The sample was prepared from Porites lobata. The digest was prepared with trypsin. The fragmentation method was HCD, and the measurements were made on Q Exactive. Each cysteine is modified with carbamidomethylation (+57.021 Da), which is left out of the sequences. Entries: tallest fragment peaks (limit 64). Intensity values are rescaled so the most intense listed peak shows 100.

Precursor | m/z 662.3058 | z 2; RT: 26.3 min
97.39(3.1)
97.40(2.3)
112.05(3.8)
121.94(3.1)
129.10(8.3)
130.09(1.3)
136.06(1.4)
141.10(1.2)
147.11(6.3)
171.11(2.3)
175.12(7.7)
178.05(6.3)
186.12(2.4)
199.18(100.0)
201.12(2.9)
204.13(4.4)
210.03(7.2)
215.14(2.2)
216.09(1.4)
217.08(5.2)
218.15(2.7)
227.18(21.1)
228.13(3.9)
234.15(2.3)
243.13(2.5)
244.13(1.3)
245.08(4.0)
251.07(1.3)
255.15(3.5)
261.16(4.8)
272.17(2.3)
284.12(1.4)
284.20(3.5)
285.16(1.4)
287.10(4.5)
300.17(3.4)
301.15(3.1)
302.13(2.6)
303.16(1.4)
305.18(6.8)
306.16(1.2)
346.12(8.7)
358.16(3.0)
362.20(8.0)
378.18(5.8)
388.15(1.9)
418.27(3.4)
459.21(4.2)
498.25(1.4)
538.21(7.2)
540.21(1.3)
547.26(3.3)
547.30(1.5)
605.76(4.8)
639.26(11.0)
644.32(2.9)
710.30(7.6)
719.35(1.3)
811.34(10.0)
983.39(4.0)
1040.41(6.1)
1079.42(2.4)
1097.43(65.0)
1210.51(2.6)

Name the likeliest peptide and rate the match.
1. IIGGGDTATCCAK (prob. 99%)

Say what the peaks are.
  199.18 a2
  1097.43 y11
  227.18 b2
  639.26 y5
  811.34 y7
  129.10 y1-H2O
  710.30 y6
  538.21 y4
  147.11 y1
  1040.41 y10
  378.18 y3
  217.08 int DT
  605.76 y12++
  287.10 int GGGD
  983.39 y9
  228.13 int IGG
  284.20 b3
  201.12 y2-NH3
  218.15 y2
  1210.51 y12
  1079.42 y11-H2O
  171.11 int IG
  285.16 int IGGG
  540.21 y11-H2O++
  130.09 y1-NH3

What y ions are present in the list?
y1, y2, y3, y4, y5, y6, y7, y9, y10, y11 and y12.

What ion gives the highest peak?
m/z 199.18 is assigned as a2, that is, the first 2 residues (II), charge 1+, minus CO.

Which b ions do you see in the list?
b2 and b3.

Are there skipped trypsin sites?
None present.